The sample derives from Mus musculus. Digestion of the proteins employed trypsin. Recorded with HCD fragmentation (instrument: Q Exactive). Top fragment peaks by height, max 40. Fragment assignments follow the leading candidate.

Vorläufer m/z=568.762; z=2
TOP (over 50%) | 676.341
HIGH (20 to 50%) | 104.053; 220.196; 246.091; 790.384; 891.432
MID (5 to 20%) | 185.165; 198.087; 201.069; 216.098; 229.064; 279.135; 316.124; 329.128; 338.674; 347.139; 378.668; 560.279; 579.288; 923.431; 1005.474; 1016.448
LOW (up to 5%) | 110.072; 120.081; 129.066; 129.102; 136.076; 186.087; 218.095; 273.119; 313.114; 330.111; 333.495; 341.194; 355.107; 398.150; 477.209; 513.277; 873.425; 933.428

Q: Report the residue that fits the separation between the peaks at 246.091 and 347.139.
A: The two peaks differ by 101.048; this matches threonine (T), residue mass 101.048.

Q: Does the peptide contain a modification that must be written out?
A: No, none to report.

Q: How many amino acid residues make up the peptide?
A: 10 residues.

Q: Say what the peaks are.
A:
279.135 y2 +PY
579.288 y5 +SRG
676.341 y6 +P
338.674 y6²⁺
790.384 y7 +N
891.432 y8 +T
1005.474 y9 +N
246.091 b2 +MN
347.139 b3 +T
873.425 y8-H2O
229.064 b2-NH3
329.128 b3-H2O
330.111 b3-NH3
218.095 a2
198.087 int NT-H2O
216.098 int NT
341.194 int PSR
104.053 imm(M)
136.076 imm(Y)

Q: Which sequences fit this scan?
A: MNTNPSRGPY (99%)